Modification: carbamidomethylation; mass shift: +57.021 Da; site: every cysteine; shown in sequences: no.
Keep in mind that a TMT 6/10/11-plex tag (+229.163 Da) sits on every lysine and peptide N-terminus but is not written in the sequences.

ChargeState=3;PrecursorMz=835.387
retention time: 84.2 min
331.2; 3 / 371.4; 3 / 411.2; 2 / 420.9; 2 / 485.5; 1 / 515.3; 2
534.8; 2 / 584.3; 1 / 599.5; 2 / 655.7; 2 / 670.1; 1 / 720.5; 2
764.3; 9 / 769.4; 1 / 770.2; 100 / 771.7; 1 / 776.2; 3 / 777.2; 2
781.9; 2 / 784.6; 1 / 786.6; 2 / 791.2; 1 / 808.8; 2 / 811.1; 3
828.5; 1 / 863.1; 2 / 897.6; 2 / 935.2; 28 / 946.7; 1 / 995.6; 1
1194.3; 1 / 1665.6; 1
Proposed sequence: AVDS[Phospho]S[Phospho]SEEIEVEVPVVDRR - tentative, 50%; or AVDS[Phospho]SS[Phospho]EEIEVEVPVVDRR - speculative, 35%; or AVDSS[Phospho]S[Phospho]EEIEVEVPVVDRR - speculative, 5%
Same sequence; the site is what is uncertain.
Annotated peaks (top candidate):
331.2	y2
371.4	y6^2
420.9	y7^2
515.3	b3
584.3	b4-H3PO4
599.5	y10^2
720.5	y12^2
863.1	y15-H3PO4^2
1665.6	b13-H3PO4

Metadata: Origin (species): Homo sapiens. The peptides result from digestion with trypsin. Fragmentation: CID; instrument: Orbitrap Fusion Lumos. Fragments were measured at unit resolution, so match them within 0.5 m/z.